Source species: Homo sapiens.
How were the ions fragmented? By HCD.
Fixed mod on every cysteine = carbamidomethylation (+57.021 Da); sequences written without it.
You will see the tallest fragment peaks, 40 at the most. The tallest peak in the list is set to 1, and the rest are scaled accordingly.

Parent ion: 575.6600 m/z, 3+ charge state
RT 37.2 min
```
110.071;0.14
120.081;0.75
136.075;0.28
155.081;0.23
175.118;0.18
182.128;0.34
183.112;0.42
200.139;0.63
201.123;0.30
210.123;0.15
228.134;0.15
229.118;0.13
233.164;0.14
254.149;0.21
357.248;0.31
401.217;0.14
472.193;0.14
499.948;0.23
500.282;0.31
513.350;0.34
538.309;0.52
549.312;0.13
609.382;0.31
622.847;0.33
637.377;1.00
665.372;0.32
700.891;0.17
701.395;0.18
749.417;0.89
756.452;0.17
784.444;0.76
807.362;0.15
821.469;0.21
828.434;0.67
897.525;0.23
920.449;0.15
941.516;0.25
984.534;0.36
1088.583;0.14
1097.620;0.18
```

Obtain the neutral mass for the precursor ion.
The calculation (m/z − 1.00728) × 3 returns 1723.958 Da.

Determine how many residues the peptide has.
Residue count: 15.

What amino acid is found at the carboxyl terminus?
K, that is, lysine.

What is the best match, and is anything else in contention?
RQVPGVFLYNGHPIK [confident, 99%]

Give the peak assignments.
357.25 y3, 665.37 y6, 828.43 y7, 941.52 y8, 1088.58 y9, 622.85 y11(2+), 538.31 b5, 637.38 b6, 784.44 b7, 897.53 b8, 609.38 a6, 756.45 a7, 155.08 internal PG, 200.14 internal QV-28, 228.13 internal QV, 254.15 internal VPG, 401.22 internal PGVF, 472.19 internal YNGH, 110.07 imm(H), 120.08 imm(F), 136.08 imm(Y)

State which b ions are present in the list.
b5, b6, b7 and b8.

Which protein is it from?
CST complex subunit STN1 (STN1, Q9H668), residues 41 to 55.

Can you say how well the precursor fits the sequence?
The theoretical value, m/z 575.6580, yields a relative error of +3.5 ppm.